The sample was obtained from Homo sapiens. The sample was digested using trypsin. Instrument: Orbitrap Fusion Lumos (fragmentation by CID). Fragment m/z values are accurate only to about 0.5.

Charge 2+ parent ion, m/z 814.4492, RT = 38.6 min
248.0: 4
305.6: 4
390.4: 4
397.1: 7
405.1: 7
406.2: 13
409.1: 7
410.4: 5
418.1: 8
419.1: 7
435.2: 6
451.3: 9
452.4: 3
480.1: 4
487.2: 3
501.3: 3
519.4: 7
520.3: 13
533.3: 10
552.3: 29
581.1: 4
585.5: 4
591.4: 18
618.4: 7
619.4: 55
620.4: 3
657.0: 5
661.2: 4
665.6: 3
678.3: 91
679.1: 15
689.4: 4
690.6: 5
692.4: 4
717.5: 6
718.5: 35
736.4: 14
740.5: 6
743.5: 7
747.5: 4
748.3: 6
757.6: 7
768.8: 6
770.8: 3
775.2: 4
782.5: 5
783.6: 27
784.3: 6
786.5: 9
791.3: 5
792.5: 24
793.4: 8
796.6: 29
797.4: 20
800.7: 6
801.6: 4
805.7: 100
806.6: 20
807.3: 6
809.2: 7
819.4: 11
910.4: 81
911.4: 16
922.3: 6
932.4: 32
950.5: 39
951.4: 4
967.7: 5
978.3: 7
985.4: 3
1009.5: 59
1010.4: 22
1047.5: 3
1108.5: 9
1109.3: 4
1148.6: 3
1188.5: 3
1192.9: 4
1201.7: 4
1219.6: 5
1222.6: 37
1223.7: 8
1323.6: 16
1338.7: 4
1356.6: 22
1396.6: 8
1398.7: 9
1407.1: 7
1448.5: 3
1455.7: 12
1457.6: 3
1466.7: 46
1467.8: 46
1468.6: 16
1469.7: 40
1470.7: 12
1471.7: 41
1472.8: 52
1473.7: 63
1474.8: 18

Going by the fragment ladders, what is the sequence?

In neutral form, the 2+ precursor at m/z 814.4492 has a mass of 1626.884 Da.

y-ion series, C-terminus onward, starting at 19.018 (water plus a proton):
y? 409.1: +390.1 = a gap, left open
y? 678.3: +269.2 = a gap that fits L/I + R (order open)
y? 910.4: +232.1 = a gap that fits M + T (order open)
y? 1009.5: +99.1 = V
y? 1108.5: +99.0 = V
y? 1222.6: +114.1 = N
From: last y ion; to: whole peptide (MH+); difference: 405.3 = T with the terminal +304.21

b ladder, starting at 1.007 for a proton, read from the N-terminus:
b1 406.2: +405.2 = T with the terminal +304.21
b2 520.3: +114.1 = N
b3 619.4: +99.1 = V
b4 718.5: +99.1 = V
b5 819.4: +100.9 = T
b6 950.5: +131.1 = M
b7 1047.5: +97.0 = P
b8 1148.6: +101.1 = T
b9 1219.6: +71.0 = A
b10 1356.6: +137.0 = H
Last b -> MH+ - H2O (whole peptide): 253.3 = a gap that fits P + R (order open)

These steps get as far as (tmtpro)-TNVVTMPTAH[253.3], leaving the gaps open.

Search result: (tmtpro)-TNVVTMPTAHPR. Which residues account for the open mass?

253.3 Da is PR, whose residues add up to 253.154.
Peptide mass: 1626.884 Da (calculated).

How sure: firm
Fragment matches: 409.1 is y3 | 678.3 is y6 | 910.4 is y8 | 1009.5 is y9 | 1108.5 is y10 | 1222.6 is y11 | 406.2 is b1 | 520.3 is b2 | 619.4 is b3 | 718.5 is b4 | 819.4 is b5 | 950.5 is b6 | 1047.5 is b7 | 1148.6 is b8 | 1219.6 is b9 | 1356.6 is b10 | 661.2 is y6-NH3 | 791.3 is y7-H2O | 932.4 is b6-H2O | 1201.7 is b9-H2O | 1338.7 is b10-H2O | 591.4 is a3 | 805.7 is prec-H2O++ | 620.4 is b3 M+1 | 911.4 is y8 M+1 | 951.4 is b6 M+1 | 1010.4 is y9 M+1 | 1109.3 is y10 M+1 | 1223.7 is y11 M+1